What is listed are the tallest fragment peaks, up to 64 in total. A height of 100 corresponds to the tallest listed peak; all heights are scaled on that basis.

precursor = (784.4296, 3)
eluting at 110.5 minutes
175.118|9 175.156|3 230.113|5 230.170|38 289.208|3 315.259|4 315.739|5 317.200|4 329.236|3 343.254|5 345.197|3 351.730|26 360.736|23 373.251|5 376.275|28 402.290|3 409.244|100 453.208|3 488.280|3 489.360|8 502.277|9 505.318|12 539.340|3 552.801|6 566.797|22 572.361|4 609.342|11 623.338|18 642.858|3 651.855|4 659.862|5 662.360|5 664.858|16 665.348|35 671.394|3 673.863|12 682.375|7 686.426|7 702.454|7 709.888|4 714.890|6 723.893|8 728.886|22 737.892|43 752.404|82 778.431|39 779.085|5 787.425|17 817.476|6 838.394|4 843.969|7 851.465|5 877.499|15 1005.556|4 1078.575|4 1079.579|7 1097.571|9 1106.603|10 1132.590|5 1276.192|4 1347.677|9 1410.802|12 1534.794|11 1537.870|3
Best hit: [TMT6plex]-K[TMT6plex]DN[Deamidated]GEELTQVLC[Carbamidomethyl]EK[TMT6plex] (prob. 99%)
Modifications: a TMT 6/10/11-plex tag on the N-terminus, a TMT 6/10/11-plex tag on K1, deamidation on N3, carbamidomethylation on C12 and a TMT 6/10/11-plex tag on K14 | Formula: C92[13C]12H174N21[15N]3O34S | Calculated mass: 2350.2659 Da | Precursor mass error: +0.5 ppm | Share of listed intensity explained: 62% | Cleavages seen: 11 of 13 | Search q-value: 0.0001 | Protein: CD34 molecule (CD34, A0ABI7W8G8) | Position in protein: 227-240 | Protein's organism: Felis catus | Precursor neutral mass: 2350.267 Da | Stretches of unproven order: K1-D2, G4-E5
Assigned peaks: 409.244 = b3 2+ | 737.892 = b9 2+ | 778.431 = y4 | 230.170 = intact tag | 665.348 = y3 | 376.275 = y1 | 351.730 = b2 2+ | 566.797 = b6 2+ | 728.886 = b9-H2O 2+ | 623.338 = b7 2+ | 787.425 = b10 2+ | 664.858 = b8-H2O 2+ | 877.499 = y5 | 505.318 = y2 | 673.863 = b8 2+ | 1534.794 = y11 | 1106.603 = y7 | 502.277 = b5 2+ | 843.969 = b11 2+ | 702.454 = b2 | 817.476 = b3 | 230.113 = internal-TQ | 1132.590 = b6 | 1005.556 = y6

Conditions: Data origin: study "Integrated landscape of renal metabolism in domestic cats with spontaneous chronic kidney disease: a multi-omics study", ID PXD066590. The sample material stems from Felis catus. The sample: material: kidney cortex. The protease used was trypsin. Acquisition instrument: Orbitrap Fusion Lumos.